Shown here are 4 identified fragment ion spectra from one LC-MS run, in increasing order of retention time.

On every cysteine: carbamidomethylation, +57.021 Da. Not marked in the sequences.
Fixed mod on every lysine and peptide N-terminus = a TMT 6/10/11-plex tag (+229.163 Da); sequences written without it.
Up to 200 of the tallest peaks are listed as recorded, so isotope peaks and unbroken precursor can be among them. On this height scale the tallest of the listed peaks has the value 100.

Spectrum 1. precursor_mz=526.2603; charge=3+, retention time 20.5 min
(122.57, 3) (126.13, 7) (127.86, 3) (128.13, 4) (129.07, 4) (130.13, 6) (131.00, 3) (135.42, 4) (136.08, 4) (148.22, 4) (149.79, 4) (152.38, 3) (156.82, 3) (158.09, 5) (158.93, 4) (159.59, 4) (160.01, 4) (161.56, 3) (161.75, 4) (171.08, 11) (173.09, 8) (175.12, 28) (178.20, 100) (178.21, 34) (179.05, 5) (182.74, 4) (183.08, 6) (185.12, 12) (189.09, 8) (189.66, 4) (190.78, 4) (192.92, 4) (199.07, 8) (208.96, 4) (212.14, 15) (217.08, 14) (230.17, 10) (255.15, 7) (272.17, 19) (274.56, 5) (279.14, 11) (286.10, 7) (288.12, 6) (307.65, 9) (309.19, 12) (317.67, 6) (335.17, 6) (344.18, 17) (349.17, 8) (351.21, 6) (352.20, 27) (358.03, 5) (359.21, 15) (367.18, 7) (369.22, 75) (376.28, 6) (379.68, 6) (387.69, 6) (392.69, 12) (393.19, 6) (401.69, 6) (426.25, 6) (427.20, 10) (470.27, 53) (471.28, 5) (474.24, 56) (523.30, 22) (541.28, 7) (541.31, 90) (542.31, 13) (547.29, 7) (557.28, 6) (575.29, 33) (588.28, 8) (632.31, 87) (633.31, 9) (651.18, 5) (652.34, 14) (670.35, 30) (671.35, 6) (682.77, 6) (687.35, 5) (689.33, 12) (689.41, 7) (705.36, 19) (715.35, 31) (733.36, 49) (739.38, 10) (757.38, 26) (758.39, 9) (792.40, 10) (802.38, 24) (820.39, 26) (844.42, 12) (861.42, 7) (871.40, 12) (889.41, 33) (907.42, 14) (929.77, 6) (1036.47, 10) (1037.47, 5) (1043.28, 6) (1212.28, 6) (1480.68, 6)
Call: EDTGTSSEATPPR
Confidence: 0.99
Close rivals: n/a
Theoretical neutral mass: 1575.7579 Da | Mass error: +0.7 ppm | Bonds covered: 12 of 12 | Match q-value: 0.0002 | Neutral mass: 1575.759 Da | Stretches of unproven order: none
Annotation: 175.12 [y1]; 272.17 [y2]; 369.22 [y3]; 185.12 [y3²⁺]; 470.27 [y4]; 541.31 [y5]; 670.35 [y6]; 757.38 [y7]; 844.42 [y8]; 359.21 [b1]; 474.24 [b2]; 575.29 [b3]; 632.31 [b4]; 733.36 [b5]; 820.39 [b6]; 907.42 [b7]; 1036.47 [b8]; 158.09 [y1-NH3]; 255.15 [y2-NH3]; 351.21 [y3-H2O]; 352.20 [y3-NH3]; 523.30 [y5-H2O]; 652.34 [y6-H2O]; 739.38 [y7-H2O]; 557.28 [b3-H2O]; 715.35 [b5-H2O]; 802.38 [b6-H2O]; 889.41 [b7-H2O]; 547.29 [a3]; 705.36 [a5]; 792.40 [a6]; 171.08 [internal TS-H2O]; 173.09 [internal AT]; 189.09 [internal TS]; 199.07 [internal DT-H2O]; 217.08 [internal DT]; 288.12 [internal SEA]; 230.17 [whole tag]; 126.13 [tag reporter]; 128.13 [tag reporter]; 130.13 [tag reporter]; 471.28 [y4+i]; 542.31 [y5+i]; 633.31 [b4+i]; 671.35 [y6+i]; 758.39 [y7+i]; 1037.47 [b8+i]

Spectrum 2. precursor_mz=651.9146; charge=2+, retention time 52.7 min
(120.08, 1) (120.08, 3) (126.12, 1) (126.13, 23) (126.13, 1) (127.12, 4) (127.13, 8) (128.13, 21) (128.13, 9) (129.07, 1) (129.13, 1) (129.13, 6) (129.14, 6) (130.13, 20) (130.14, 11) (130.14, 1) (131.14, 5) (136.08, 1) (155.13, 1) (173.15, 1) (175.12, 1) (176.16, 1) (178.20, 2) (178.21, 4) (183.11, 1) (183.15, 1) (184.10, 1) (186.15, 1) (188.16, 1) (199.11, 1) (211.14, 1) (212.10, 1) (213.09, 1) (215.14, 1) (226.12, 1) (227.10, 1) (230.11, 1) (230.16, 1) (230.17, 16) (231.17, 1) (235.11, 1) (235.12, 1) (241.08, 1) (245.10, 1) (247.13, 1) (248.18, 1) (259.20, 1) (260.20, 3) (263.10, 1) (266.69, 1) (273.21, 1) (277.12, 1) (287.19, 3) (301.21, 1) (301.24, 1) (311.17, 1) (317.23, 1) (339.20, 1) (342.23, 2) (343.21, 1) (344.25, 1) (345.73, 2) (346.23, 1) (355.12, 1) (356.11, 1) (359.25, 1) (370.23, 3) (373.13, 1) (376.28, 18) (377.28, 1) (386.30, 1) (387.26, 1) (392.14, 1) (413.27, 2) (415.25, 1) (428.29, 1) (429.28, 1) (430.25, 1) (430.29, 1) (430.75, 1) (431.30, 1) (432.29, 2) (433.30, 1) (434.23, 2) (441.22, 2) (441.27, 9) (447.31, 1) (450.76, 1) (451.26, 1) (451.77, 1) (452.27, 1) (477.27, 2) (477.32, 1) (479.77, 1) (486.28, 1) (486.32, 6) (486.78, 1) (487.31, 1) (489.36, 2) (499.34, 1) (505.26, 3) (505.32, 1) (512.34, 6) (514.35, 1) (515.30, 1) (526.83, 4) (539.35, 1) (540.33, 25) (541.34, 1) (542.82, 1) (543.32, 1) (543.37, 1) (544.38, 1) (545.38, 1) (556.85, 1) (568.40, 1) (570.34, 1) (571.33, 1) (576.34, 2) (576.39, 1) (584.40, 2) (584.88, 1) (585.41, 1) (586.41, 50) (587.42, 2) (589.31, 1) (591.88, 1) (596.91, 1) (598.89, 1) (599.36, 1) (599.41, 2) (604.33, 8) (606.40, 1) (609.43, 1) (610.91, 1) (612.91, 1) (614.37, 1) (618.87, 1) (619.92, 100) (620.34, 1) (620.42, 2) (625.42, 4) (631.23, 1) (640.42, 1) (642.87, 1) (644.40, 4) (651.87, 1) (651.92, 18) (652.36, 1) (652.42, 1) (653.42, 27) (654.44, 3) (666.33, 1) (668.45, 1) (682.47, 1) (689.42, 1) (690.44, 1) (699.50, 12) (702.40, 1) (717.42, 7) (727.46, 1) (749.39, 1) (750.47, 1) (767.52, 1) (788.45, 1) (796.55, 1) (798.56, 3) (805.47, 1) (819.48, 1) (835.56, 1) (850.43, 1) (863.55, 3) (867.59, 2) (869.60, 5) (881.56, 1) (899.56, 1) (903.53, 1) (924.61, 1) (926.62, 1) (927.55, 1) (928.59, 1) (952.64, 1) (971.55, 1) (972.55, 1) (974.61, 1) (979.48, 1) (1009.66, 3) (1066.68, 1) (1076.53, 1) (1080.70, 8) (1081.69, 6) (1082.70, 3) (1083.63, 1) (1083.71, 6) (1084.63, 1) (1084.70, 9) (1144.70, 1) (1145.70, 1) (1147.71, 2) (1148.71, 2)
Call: GM[Oxidation]AVIPLK
Confidence: 0.99
Close rivals: n/a
Theoretical neutral mass: 1301.8147 Da | Mass error: -0.0 ppm | Bonds covered: 7 of 7 | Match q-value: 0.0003 | Neutral mass: 1301.815 Da | Stretches of unproven order: none
Annotation: 376.28 [y1]; 489.36 [y2]; 586.41 [y3]; 699.50 [y4]; 798.56 [y5]; 869.60 [y6]; 287.19 [b1]; 434.23 [b2]; 505.26 [b3]; 604.33 [b4]; 717.42 [b5]; 927.55 [b7]; 359.25 [y1-NH3]; 568.40 [y3-H2O]; 682.47 [y4-NH3]; 952.64 [y7-CH4SO]; 370.23 [b2-CH4SO]; 441.27 [b3-CH4SO]; 540.33 [b4-CH4SO]; 653.42 [b5-CH4SO]; 750.47 [b6-CH4SO]; 863.55 [b7-CH4SO]; 259.20 [a1]; 477.27 [a3]; 576.34 [a4]; 689.42 [a5]; 899.56 [a7]; 619.92 [parent-CH4SO²⁺]; 651.92 [parent²⁺]; 230.17 [whole tag]; 126.12 [tag reporter]; 126.13 [tag reporter]; 126.13 [tag reporter]; 127.12 [tag reporter]; 127.13 [tag reporter]; 128.13 [tag reporter]; 128.13 [tag reporter]; 129.13 [tag reporter]; 129.13 [tag reporter]; 129.14 [tag reporter]; 130.13 [tag reporter]; 130.14 [tag reporter]; 130.14 [tag reporter]; 131.14 [tag reporter]; 231.17 [whole tag+i]; 377.28 [y1+i]; 541.34 [b4-CH4SO+i]; 587.42 [y3+i]; 620.42 [parent-CH4SO²⁺+i]; 652.42 [parent²⁺+i]

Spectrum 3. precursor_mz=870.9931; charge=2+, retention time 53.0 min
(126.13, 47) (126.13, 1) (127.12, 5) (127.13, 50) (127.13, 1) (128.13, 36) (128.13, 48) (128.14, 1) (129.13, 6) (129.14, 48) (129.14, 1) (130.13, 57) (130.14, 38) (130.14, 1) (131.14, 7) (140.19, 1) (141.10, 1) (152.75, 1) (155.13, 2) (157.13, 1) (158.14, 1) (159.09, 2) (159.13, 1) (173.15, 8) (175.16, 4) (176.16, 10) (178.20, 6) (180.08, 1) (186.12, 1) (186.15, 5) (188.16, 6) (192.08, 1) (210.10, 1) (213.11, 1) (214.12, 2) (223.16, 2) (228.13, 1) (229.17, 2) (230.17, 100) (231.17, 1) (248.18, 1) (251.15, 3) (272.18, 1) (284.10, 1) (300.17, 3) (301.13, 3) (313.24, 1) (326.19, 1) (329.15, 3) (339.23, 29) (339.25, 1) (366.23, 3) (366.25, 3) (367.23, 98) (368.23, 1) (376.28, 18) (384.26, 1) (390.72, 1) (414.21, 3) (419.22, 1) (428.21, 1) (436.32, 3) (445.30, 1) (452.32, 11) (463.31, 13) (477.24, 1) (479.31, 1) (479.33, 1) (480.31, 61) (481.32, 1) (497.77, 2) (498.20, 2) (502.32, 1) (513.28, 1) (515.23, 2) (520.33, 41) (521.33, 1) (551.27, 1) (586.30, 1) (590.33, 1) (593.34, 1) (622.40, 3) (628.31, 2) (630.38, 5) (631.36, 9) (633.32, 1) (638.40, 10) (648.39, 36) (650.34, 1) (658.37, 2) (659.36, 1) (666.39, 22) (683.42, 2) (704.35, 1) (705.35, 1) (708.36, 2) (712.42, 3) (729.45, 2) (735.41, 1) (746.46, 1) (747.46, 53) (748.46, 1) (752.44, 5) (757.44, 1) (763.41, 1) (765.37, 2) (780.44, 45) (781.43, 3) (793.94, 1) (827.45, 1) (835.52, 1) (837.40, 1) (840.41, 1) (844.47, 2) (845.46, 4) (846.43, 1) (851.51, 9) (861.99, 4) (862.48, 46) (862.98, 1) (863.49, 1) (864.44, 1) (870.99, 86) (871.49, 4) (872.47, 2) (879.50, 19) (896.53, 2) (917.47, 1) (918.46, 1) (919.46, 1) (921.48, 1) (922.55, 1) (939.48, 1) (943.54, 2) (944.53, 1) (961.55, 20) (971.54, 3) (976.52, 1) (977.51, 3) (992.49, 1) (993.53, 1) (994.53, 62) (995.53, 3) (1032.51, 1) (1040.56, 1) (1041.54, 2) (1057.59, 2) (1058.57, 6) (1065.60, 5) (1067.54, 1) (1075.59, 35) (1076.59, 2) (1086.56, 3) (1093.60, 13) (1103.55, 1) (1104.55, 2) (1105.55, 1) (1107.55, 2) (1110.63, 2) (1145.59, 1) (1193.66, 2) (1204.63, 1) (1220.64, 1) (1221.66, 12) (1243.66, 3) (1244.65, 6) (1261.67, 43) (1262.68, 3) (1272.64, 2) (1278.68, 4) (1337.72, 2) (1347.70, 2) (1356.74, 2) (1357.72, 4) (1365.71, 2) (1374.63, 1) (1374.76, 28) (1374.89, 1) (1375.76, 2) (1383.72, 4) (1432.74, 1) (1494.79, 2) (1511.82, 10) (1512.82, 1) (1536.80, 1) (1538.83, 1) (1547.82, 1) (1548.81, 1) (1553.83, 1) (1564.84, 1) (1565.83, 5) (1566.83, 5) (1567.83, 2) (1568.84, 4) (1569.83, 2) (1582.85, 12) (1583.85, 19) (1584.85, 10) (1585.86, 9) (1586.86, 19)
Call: HLWNVDVQGSK
Confidence: 0.99
Close rivals: n/a
Theoretical neutral mass: 1739.9724 Da | Mass error: -0.5 ppm | Bonds covered: 10 of 10 | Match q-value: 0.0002 | Neutral mass: 1739.972 Da | Stretches of unproven order: none
Annotation: 376.28 [y1]; 463.31 [y2]; 520.33 [y3]; 648.39 [y4]; 747.46 [y5]; 862.48 [y6]; 961.55 [y7]; 1075.59 [y8]; 1261.67 [y9]; 1374.76 [y10]; 367.23 [b1]; 480.31 [b2]; 666.39 [b3]; 780.44 [b4]; 879.50 [b5]; 994.53 [b6]; 497.77 [b6²⁺]; 1093.60 [b7]; 1221.66 [b8]; 1278.68 [b9]; 1365.71 [b10]; 445.30 [y2-H2O]; 502.32 [y3-H2O]; 630.38 [y4-H2O]; 631.36 [y4-NH3]; 729.45 [y5-H2O]; 844.47 [y6-H2O]; 845.46 [y6-NH3]; 943.54 [y7-H2O]; 944.53 [y7-NH3]; 1057.59 [y8-H2O]; 1058.57 [y8-NH3]; 1243.66 [y9-H2O]; 1244.65 [y9-NH3]; 1356.74 [y10-H2O]; 1357.72 [y10-NH3]; 763.41 [b4-NH3]; 976.52 [b6-H2O]; 977.51 [b6-NH3]; 1204.63 [b8-NH3]; 1347.70 [b10-H2O]; 339.23 [a1]; 452.32 [a2]; 638.40 [a3]; 752.44 [a4]; 851.51 [a5]; 1065.60 [a7]; 1193.66 [a8]; 1337.72 [a10]; 861.99 [parent-H2O²⁺]; 870.99 [parent²⁺]; 186.12 [internal NV-CO]; 214.12 [internal NV]; 228.13 [internal VQ]; 272.18 [internal LW-CO]; 300.17 [internal LW]; 301.13 [internal WN]; 329.15 [internal NVD]; 414.21 [internal LWN]; 428.21 [internal NVDV]; 513.28 [internal LWNV]; 515.23 [internal WNVD]; 159.09 [immonium W]; 230.17 [whole tag]; 126.13 [tag reporter]; 126.13 [tag reporter]; 127.12 [tag reporter]; 127.13 [tag reporter]; 127.13 [tag reporter]; 128.13 [tag reporter]; 128.13 [tag reporter]; 128.14 [tag reporter]; 129.13 [tag reporter]; 129.14 [tag reporter]; 129.14 [tag reporter]; 130.13 [tag reporter]; 130.14 [tag reporter]; 130.14 [tag reporter]; 131.14 [tag reporter]; 231.17 [whole tag+i]; 368.23 [b1+i]; 481.32 [b2+i]; 521.33 [y3+i]; 748.46 [y5+i]; 863.49 [y6+i]; 871.49 [parent²⁺+i]; 995.53 [b6+i]; 1076.59 [y8+i]; 1262.68 [y9+i]; 1375.76 [y10+i]

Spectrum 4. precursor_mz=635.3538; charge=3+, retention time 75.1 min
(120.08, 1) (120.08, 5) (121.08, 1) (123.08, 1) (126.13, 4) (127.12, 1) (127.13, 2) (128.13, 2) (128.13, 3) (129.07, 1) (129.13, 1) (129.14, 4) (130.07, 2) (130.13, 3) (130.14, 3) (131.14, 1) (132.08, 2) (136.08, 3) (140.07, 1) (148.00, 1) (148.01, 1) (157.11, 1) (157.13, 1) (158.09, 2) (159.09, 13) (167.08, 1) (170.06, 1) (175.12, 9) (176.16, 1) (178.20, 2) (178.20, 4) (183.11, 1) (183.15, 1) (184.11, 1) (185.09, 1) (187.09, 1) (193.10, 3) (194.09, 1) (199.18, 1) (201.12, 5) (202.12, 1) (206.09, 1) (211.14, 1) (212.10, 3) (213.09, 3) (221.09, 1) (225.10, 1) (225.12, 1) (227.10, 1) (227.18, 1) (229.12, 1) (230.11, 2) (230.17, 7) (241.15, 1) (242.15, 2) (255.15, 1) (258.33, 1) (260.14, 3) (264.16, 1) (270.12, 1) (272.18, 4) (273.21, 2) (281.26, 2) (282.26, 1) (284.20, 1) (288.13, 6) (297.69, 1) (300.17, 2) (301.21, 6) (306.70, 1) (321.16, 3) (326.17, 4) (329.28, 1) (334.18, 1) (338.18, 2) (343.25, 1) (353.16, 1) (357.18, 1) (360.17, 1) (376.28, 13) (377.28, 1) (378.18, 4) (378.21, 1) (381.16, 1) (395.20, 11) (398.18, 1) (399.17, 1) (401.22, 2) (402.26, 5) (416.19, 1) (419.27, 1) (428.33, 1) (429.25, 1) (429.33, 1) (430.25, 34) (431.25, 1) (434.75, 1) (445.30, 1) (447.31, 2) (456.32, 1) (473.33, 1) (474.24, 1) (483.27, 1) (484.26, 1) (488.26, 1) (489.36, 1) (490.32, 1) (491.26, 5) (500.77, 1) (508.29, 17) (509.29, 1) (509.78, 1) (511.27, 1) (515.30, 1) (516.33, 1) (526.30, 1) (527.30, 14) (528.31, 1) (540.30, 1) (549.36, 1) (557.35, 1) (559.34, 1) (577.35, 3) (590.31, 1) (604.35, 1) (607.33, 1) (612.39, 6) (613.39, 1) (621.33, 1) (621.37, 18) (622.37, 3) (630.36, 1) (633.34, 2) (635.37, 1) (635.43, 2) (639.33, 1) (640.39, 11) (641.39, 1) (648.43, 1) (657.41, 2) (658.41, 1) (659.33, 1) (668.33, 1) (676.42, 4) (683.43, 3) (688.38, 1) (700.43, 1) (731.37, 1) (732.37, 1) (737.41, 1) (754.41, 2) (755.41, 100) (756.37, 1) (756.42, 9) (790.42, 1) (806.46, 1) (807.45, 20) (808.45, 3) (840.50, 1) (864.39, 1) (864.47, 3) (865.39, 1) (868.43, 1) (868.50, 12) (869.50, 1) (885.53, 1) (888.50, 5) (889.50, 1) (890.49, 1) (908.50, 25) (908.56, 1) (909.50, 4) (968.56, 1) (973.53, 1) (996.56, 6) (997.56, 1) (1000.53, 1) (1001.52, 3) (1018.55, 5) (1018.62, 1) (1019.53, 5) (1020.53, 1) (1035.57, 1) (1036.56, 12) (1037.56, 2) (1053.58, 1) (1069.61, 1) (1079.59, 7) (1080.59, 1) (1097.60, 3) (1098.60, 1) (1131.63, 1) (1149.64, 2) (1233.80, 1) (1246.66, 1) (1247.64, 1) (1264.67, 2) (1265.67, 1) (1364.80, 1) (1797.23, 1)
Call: AEPIDIQTWILGYR
Confidence: 0.99
Close rivals: n/a
Theoretical neutral mass: 1903.0406 Da | Mass error: -0.6 ppm | Bonds covered: 13 of 13 | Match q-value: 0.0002 | Neutral mass: 1903.040 Da | Stretches of unproven order: none
Annotation: 175.12 [y1]; 338.18 [y2]; 395.20 [y3]; 508.29 [y4]; 621.37 [y5]; 807.45 [y6]; 908.50 [y7]; 1036.56 [y8]; 1149.64 [y9]; 1264.67 [y10]; 301.21 [b1]; 430.25 [b2]; 527.30 [b3]; 640.39 [b4]; 755.41 [b5]; 868.50 [b6]; 996.56 [b7]; 1097.60 [b8]; 157.11 [y1-H2O]; 158.09 [y1-NH3]; 321.16 [y2-NH3]; 378.18 [y3-NH3]; 491.26 [y4-NH3]; 604.35 [y5-NH3]; 790.42 [y6-NH3]; 890.49 [y7-H2O]; 1018.55 [y8-H2O]; 1019.53 [y8-NH3]; 509.78 [y8-H2O²⁺]; 1131.63 [y9-H2O]; 1246.66 [y10-H2O]; 1247.64 [y10-NH3]; 737.41 [b5-H2O]; 1079.59 [b8-H2O]; 273.21 [a1]; 402.26 [a2]; 612.39 [a4]; 840.50 [a6]; 968.56 [a7]; 1069.61 [a8]; 183.15 [internal PI-CO]; 193.10 [internal GY-CO]; 199.18 [internal IL-CO]; 201.12 [internal ID-CO]; 202.12 [internal QT-CO]; 211.14 [internal PI]; 212.10 [internal QT-H2O]; 221.09 [internal GY]; 227.10 [internal EP]; 227.18 [internal IL]; 229.12 [internal ID]; 230.11 [internal QT]; 242.15 [internal IQ]; 260.14 [internal TW-CO]; 270.12 [internal TW-H2O]; 272.18 [internal WI-CO]; 284.20 [internal ILG]; 288.13 [internal TW]; 300.17 [internal WI]; 326.17 [internal PID]; 334.18 [internal LGY]; 357.18 [internal DIQ]; 398.18 [internal QTW-H2O]; 401.22 [internal TWI]; 416.19 [internal QTW]; 136.08 [immonium Y]; 159.09 [immonium W]; 230.17 [whole tag]; 126.13 [tag reporter]; 127.12 [tag reporter]; 127.13 [tag reporter]; 128.13 [tag reporter]; 128.13 [tag reporter]; 129.13 [tag reporter]; 129.14 [tag reporter]; 130.13 [tag reporter]; 130.14 [tag reporter]; 131.14 [tag reporter]; 431.25 [b2+i]; 509.29 [y4+i]; 528.31 [b3+i]; 613.39 [a4+i]; 622.37 [y5+i]; 641.39 [b4+i]; 756.42 [b5+i]; 808.45 [y6+i]; 869.50 [b6+i]; 909.50 [y7+i]; 997.56 [b7+i]; 1020.53 [y8-NH3+i]; 1037.56 [y8+i]; 1080.59 [b8-H2O+i]; 1098.60 [b8+i]; 1265.67 [y10+i]

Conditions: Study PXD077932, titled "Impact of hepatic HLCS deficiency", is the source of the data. Source organism: Mus musculus. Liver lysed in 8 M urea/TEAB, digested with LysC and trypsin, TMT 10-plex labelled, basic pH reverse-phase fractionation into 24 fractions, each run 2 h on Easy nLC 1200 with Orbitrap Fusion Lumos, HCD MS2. Sample details: run type: fraction series; material: liver; genotype: Hlcs floxed; time: 24 h fasted; tmt mix: eGFP-injected control and iCre-injected Hlcs liver knockout; fraction: 10. Enzyme used for proteolysis: trypsin. Precursors were fragmented using HCD; instrument: Orbitrap Fusion Lumos.